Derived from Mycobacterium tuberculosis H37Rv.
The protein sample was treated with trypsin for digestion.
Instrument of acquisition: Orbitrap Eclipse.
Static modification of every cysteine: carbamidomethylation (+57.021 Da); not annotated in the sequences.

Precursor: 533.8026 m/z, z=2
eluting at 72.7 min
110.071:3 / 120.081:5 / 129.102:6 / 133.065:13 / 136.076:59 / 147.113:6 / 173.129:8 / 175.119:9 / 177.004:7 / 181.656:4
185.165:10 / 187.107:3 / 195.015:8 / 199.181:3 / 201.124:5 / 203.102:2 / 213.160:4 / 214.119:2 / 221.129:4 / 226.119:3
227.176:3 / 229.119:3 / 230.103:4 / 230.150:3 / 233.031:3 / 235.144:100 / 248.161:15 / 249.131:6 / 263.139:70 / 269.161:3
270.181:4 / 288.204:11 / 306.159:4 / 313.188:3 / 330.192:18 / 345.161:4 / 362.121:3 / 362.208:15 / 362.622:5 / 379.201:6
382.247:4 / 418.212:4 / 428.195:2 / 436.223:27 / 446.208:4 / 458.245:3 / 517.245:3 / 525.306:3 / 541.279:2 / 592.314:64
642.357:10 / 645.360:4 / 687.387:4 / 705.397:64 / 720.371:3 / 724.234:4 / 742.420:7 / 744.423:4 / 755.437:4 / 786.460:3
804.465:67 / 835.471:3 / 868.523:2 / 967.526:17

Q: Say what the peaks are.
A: a2 at 235.144; b2 at 263.139; y8 at 804.465; y6 at 592.314; y7 at 705.397; imm(Y) at 136.076; y4 at 436.223; y9 at 967.526; b3 at 362.208; y2 at 248.161; int. VI-CO at 185.165; y1-H2O at 129.102; y3 at 379.201; y1 at 147.113; int. GVGM at 345.161; y4-H2O at 418.212; y7-H2O at 687.387; int. VIG at 270.181; int. VI at 213.160; y2-H2O at 230.150; y8-H2O at 786.460; int. GVG at 214.119

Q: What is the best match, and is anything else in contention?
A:
- VYVIGVGMTK 99%
Apparently also in the isolation window: QALLPGAELR (2+, m/z 534.31): y1 at 175.119; y2 at 288.204; b3 at 313.188; y6 at 642.357; y7 at 755.437; y8 at 868.523